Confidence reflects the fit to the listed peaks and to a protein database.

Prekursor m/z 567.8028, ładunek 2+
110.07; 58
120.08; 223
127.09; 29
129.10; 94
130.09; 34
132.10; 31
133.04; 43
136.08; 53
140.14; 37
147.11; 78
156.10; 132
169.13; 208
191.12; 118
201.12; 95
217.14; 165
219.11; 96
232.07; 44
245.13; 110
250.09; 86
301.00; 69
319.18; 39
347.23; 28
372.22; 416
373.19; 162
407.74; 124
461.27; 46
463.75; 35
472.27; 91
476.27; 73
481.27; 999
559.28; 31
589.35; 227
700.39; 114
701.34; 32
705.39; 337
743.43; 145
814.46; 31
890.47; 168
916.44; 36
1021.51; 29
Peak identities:
147.11 → y1
347.23 → y2
461.27 → y3
705.39 → y5
890.47 → y7
1021.51 → y8
245.13 → b2
129.10 → y1-H2O
130.09 → y1-NH3
217.14 → a2
559.28 → p-NH3^2+
373.19 → int QPF
120.08 → immonium F
Suggested sequence: LMGQPFNK[Lactyl]K (prob. 0.90)
Mods: lactylation on K8 | Formula: C51H83N13O14S | Theoretical neutral mass: 1133.5903 Da | Share of listed intensity explained: 30%

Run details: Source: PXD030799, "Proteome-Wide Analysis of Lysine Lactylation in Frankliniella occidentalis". In terms of species, the sample is from Frankliniella sp. BIOUG14947-G11. Survey of lysine lactylation across the proteome of the western flower thrips, a vector of plant viruses. Whole thrips proteins were digested and lactylated peptides were enriched with an anti-lactyllysine antibody; there are no experimental groups. Experimental condition: material: whole insect; extract: anti-lactyllysine immunoaffinity enrichment. The digestion used trypsin. Fragmentation by HCD; spectra measured on Q Exactive HF.